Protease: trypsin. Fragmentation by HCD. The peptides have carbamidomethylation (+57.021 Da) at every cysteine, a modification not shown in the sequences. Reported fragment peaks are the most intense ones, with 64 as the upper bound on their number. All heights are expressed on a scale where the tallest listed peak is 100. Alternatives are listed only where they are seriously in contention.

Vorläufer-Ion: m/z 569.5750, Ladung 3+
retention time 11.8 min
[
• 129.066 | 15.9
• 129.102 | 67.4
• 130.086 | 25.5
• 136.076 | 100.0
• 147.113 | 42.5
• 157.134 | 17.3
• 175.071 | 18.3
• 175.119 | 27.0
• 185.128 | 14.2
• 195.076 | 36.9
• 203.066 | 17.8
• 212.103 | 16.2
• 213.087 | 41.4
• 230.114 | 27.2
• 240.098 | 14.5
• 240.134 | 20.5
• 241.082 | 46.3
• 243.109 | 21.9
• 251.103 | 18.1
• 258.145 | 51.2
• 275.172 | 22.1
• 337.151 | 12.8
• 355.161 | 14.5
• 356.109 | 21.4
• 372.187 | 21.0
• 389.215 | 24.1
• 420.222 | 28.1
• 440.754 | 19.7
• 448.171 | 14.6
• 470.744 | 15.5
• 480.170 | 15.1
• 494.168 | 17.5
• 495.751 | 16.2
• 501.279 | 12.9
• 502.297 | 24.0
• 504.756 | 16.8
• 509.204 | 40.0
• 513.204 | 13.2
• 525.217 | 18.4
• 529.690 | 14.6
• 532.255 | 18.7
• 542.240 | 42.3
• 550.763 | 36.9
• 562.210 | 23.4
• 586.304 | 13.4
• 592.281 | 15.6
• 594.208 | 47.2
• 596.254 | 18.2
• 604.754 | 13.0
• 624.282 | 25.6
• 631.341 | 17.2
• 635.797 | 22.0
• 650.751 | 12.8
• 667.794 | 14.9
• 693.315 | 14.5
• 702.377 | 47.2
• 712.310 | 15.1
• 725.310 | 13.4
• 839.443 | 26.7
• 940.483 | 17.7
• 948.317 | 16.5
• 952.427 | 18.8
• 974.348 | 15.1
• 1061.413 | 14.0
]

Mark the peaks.
mz,ion
129.10,y1-H2O
258.15,y2-NH3
702.38,y6
594.21,b10-H2O(2+)
241.08,b2-NH3
147.11,y1
550.76,y9(2+)
420.22,y7(2+)
230.11,a2
839.44,y7
624.28,y10(2+)
130.09,y1-NH3
389.22,y3
502.30,y4
275.17,y2
635.80,y11-CH4SO(2+)
243.11,NQ internal
356.11,b3-NH3
372.19,y3-NH3
175.07,DS-CO internal
203.07,DS internal
940.48,y8
494.17,b8-H2O(2+)
631.34,y5
592.28,y10-CH4SO(2+)
470.74,y8(2+)
667.79,y11(2+)
529.69,b9-H2O(2+)
240.10,b2-H2O
693.32,y12-CH4SO(2+)
725.31,y12(2+)
650.75,b11-H2O(2+)

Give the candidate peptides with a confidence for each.
QEDSM[Oxidation]CTHAEINQK
Confidence: 0.99

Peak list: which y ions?
y1, y2, y3, y4, y5, y6, y7, y8, y9, y10, y11 and y12.